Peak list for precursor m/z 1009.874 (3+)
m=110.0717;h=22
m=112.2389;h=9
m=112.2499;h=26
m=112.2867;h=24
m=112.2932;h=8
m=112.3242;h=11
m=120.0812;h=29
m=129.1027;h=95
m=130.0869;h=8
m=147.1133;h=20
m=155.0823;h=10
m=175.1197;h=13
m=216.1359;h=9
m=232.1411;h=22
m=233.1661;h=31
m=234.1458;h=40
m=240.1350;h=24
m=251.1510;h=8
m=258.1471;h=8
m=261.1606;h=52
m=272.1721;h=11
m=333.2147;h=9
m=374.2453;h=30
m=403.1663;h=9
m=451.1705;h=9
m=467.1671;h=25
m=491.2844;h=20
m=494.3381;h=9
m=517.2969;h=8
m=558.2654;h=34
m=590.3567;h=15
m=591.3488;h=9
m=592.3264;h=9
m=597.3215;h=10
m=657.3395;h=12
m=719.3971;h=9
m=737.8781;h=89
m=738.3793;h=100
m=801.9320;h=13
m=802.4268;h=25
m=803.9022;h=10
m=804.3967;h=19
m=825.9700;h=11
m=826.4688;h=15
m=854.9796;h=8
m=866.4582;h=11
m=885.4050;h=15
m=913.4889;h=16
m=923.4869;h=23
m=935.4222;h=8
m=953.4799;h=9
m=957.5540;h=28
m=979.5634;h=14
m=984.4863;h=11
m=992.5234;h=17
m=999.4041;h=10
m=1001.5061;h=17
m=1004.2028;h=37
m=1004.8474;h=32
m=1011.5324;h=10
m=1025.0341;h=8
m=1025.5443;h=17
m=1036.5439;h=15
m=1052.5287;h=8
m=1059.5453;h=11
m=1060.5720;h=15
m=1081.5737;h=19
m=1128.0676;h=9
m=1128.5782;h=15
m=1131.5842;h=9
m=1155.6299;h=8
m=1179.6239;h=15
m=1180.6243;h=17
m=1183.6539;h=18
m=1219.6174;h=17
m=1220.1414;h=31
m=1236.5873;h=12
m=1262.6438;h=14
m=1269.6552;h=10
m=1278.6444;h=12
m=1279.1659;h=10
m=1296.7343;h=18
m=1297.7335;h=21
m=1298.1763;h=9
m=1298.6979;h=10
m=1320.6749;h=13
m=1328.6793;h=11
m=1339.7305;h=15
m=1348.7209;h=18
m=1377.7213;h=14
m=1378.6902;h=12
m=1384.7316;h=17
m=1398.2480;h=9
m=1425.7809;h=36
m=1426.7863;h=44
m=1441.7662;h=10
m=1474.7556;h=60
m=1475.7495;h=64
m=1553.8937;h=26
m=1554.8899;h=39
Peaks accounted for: 147.1133 = y(1) +K | 234.1458 = y(2) +S | 333.2147 = y(3) +V | 491.2844 = y(5) +GT | 590.3567 = y(6) +V | 719.3971 = y(7) +E | 866.4582 = y(8) +F | 1320.6749 = y(12) | 1474.7556 = y(14) +PG | 737.8781 = y(14)^2 | 801.9320 = y(15)^2 +K | 261.1606 = b(2) +IF | 374.2453 = b(3) +L | 957.5540 = b(8) | 1183.6539 = b(10) +PE | 592.3264 = b(10)^2 | 1296.7343 = b(11) +L | 1425.7809 = b(12) +E | 1553.8937 = b(13) +K | 825.9700 = b(14)^2 +P | 1025.0341 = b(18)^2 | 1081.5737 = b(19)^2 +L | 129.1027 = y(1)-18 | 130.0869 = y(1)-17 | 216.1359 = y(2)-18 | 1269.6552 = y(23)-17^2 | 233.1661 = a(2) | 1004.2028 = p-17^3 | 240.1350 = internal VGT-18 | 258.1471 = internal VGT | 120.0812 = immonium F | 738.3793 = y(14)^2+i | 802.4268 = y(15)^2+i | 826.4688 = b(14)^2+i | 1025.5443 = b(18)^2+i | 1297.7335 = b(11)+i | 1426.7863 = b(12)+i | 1475.7495 = y(14)+i | 1554.8899 = b(13)+i
Interpretation: IFLVAQREPELEKPGPEDLFEVGTVSK
Assignment confidence: very strong
Formula: C138H219N33O43; Monoisotopic mass: 3026.5965 Da; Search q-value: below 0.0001; Source protein: Lon protease (lon, Q72CE6); Protein positions: 58-84; Organism: Nitratidesulfovibrio vulgaris; Measured neutral mass: 3026.600 Da

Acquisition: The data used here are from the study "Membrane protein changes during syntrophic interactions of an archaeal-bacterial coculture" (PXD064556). Organisms in this study: Nitratidesulfovibrio vulgaris str. Hildenborough and Methanococcus maripaludis S2. Recorded for this sample: material: whole cells; medium: CCMA medium, anaerobic, 37 °C; time: stationary phase. For digestion, trypsin was used. The mass spectrometer used was Orbitrap Exploris 480, with HCD as the fragmentation method.